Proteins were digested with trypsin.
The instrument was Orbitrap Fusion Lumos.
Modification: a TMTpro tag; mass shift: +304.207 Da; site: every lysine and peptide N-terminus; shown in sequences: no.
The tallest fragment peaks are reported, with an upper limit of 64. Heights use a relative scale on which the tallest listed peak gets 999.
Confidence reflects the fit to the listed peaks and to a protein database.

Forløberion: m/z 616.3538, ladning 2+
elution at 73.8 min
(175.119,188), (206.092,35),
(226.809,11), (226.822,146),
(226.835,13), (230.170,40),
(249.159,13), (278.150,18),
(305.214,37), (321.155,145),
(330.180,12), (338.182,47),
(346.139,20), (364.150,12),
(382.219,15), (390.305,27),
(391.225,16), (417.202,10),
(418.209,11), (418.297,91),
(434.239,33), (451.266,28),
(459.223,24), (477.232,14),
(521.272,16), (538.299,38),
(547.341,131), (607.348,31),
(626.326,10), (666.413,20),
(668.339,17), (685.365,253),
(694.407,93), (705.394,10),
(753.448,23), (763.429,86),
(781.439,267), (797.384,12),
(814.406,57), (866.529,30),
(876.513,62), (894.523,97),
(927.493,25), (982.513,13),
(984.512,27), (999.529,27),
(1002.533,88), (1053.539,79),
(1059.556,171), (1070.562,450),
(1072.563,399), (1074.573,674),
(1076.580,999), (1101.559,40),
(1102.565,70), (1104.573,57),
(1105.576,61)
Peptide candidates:
1) LEFSIYR	0.99
Modified residues: only the fixed ones
Calculated mass: 1230.6933 Da
Precursor mass error: -0.2 ppm
Share of listed intensity explained: 35%
Cleavages seen: 6 of 6
Observed mass: 1230.693 Da
Order not fixed by the main ion series: none
Ions assigned: 175.119: y1+, 305.214: intact tag, 321.155: y2-NH3+, 338.182: y2+, 346.139: internal EFS-H2O, 364.150: internal EFS, 390.305: a1+, 418.297: b1+, 434.239: y3-NH3+, 451.266: y3+, 477.232: internal EFSI, 521.272: y4-NH3+, 538.299: y4+, 547.341: b2+, 607.348: precursor-H2O++, 666.413: a3+, 668.339: y5-NH3+, 685.365: y5+, 694.407: b3+, 753.448: a4+, 763.429: b4-H2O+, 781.439: b4+, 797.384: y6-NH3+, 814.406: y6+, 866.529: a5+, 876.513: b5-H2O+, 894.523: b5+